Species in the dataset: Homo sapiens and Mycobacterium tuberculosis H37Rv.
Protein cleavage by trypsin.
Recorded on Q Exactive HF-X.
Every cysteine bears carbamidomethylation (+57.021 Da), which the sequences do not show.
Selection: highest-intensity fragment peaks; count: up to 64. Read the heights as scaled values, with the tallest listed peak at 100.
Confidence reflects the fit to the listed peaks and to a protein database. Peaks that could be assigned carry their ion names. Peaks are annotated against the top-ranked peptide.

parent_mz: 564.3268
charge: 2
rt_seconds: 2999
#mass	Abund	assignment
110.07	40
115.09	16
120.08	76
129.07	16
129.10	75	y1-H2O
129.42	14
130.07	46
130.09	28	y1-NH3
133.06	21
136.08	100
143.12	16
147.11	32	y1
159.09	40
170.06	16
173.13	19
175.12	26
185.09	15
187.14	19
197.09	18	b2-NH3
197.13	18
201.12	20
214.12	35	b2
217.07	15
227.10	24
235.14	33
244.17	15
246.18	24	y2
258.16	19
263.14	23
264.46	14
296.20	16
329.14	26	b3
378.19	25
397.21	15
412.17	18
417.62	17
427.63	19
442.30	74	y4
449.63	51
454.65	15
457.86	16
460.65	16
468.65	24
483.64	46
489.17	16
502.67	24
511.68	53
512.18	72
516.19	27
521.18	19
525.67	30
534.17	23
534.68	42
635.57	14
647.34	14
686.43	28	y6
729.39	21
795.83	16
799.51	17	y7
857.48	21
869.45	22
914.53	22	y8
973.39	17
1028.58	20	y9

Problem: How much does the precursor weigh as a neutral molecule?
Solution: The value is 1126.639 Da, the product of (m/z − 1.00728) and 2.

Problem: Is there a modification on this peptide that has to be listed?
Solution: Nope.

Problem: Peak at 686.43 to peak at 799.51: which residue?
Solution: The observed gap, 113.08, agrees with the residue mass of leucine or isoleucine (L/I), 113.08.

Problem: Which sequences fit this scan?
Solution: VNDLMLPVVK, confident

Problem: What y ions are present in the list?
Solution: y1, y2, y4, y6, y7, y8 and y9.

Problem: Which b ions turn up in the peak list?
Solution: b2 and b3.

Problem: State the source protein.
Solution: Broad-specificity linear acyl-CoA dehydrogenase FadE5 (fadE5, O53666, Mycobacterium tuberculosis), residues 395 to 404.

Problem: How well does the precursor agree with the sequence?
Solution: Theoretical m/z = 564.3283, thus error = -2.6 ppm.